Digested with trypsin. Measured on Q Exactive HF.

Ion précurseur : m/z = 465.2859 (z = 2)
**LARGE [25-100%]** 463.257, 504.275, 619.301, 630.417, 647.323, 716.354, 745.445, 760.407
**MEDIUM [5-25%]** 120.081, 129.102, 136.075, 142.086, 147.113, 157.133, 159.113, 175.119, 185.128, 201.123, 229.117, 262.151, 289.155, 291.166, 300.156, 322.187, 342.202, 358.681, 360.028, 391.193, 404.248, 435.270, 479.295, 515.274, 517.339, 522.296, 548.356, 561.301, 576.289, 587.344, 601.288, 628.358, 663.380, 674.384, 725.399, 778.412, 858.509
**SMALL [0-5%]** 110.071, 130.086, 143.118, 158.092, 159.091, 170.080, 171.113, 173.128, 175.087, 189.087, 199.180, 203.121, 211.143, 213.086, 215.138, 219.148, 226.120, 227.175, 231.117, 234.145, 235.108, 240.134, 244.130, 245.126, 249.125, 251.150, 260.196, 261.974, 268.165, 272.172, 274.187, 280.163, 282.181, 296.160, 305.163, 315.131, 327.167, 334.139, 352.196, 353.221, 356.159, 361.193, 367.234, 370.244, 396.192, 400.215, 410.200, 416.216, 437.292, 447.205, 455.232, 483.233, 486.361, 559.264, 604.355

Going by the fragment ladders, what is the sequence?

The precursor's neutral mass is 928.557 Da, given m/z 465.2859 and charge 2+.

y ladder as read from the C-terminus, with water plus a proton (19.018) as the base:
y1 147.113: +128.095 = K
y2 234.145: +87.032 = S
y3 291.166: +57.021 = G
y4 404.248: +113.082 = L/I
y5 517.339: +113.091 = L/I
y6 630.417: +113.078 = L/I
y7 745.445: +115.028 = D
Between the last y ion and the whole peptide (MH+): 184.12 = a gap (could be A + L/I, in either order)

Reading the b ions from the N-terminus, with a proton (1.007) as the start:
b2 185.128: +184.121 = a gap (could be A + L/I, in either order)
b3 300.156: +115.028 = D

So far the sequence reads {184.121}DLLLGSK, with masses in place of the unread parts. Read L as L or I.

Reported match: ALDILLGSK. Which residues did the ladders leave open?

AL weighs 184.121, for the gap of 184.121.
Calculated mass 928.559 Da; observed 928.557 Da.

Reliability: 0.99
Assignments: 129.102 y1-18, 130.086 y1-17, 147.113 y1, 157.133 a2, 185.128 b2, 234.145 y2, 291.166 y3, 300.156 b3, 342.202 internal LDI, 404.248 y4, 517.339 y5, 630.417 y6, 745.445 y7